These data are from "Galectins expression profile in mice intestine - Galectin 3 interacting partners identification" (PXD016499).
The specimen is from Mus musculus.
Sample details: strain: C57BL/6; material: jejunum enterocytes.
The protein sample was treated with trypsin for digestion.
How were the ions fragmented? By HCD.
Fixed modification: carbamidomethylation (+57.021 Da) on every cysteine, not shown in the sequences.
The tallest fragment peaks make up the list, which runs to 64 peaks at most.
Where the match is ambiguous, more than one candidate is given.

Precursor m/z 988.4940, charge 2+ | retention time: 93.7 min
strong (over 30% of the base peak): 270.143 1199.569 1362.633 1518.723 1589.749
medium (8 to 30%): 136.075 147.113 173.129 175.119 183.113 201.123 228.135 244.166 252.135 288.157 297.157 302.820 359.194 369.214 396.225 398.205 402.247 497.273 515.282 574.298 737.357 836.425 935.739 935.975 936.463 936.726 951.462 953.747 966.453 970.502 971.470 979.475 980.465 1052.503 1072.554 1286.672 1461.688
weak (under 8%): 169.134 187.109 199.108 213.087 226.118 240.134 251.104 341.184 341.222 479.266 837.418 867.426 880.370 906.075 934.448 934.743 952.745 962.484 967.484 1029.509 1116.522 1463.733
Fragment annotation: 175.119 y1+, 402.247 y3+, 574.298 y5+, 737.357 y6+, 836.425 y7+, 1052.503 y9+, 1199.569 y10+, 1362.633 y11+, 1461.688 y12+, 1518.723 y13+, 1589.749 y14+, 201.123 b2+, 288.157 b3+, 515.282 b6+, 183.113 b2-H2O+, 270.143 b3-H2O+, 369.214 b4-H2O+, 497.273 b6-H2O+, 173.129 a2+, 187.109 int SV, 228.135 int IN, 359.194 int TSVA, 136.075 immonium Y
Interpretation: VTSVAGVYFTDVYGDINR
P(correct): 99%
Molecular formula: C89H134N22O29 | Explained intensity: 57% | Cleavages seen: 13 of 17 | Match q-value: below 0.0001 | Organism: Mus musculus